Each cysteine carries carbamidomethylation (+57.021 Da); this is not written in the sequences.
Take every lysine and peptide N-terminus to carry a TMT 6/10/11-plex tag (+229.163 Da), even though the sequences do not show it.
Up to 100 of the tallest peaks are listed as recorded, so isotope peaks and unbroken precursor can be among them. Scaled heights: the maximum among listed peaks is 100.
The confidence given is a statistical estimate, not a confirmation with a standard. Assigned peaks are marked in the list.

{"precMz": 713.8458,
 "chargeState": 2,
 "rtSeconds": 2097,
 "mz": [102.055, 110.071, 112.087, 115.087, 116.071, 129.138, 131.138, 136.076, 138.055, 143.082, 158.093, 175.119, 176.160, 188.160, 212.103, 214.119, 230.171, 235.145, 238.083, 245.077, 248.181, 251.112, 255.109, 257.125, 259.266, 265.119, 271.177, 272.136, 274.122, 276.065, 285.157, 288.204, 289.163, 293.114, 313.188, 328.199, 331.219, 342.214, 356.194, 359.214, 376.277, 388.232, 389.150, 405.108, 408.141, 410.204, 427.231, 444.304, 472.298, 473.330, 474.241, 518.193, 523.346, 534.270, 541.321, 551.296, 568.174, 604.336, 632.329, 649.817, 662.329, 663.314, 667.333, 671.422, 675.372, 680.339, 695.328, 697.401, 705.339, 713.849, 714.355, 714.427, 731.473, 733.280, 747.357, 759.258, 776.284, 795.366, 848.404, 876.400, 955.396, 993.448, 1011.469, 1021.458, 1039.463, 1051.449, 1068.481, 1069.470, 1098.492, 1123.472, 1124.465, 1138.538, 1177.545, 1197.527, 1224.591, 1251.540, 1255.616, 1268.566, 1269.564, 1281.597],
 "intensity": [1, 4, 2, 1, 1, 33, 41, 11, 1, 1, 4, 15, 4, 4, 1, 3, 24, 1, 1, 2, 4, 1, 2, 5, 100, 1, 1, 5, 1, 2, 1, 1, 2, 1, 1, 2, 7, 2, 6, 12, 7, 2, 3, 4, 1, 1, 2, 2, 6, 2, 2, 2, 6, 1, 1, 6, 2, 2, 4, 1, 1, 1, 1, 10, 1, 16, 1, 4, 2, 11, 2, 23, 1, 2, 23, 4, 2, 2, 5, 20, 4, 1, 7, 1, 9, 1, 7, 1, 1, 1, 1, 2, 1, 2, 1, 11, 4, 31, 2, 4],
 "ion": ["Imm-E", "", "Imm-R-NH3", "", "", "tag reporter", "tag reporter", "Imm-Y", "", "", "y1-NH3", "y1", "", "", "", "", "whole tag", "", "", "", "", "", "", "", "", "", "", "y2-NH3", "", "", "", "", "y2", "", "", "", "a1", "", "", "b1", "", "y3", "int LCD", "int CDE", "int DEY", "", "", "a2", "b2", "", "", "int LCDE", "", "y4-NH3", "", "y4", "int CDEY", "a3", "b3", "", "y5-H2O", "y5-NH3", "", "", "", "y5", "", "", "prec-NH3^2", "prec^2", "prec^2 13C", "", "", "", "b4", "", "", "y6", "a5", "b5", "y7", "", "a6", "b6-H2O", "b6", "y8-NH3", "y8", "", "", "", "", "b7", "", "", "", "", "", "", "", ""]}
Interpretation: ELCDEYVNR
Chance of being right: 0.99
Calculated mass: 1425.6761 Da | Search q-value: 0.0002 | Taxon: Bacillus subtilis

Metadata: Species sampled: Bacillus subtilis PY79. Sample details: strain: PY79; material: mature spores; extract: high pH reversed-phase peptide fraction; fraction: 1. The enzyme used for digestion was trypsin. Measured on Orbitrap Fusion.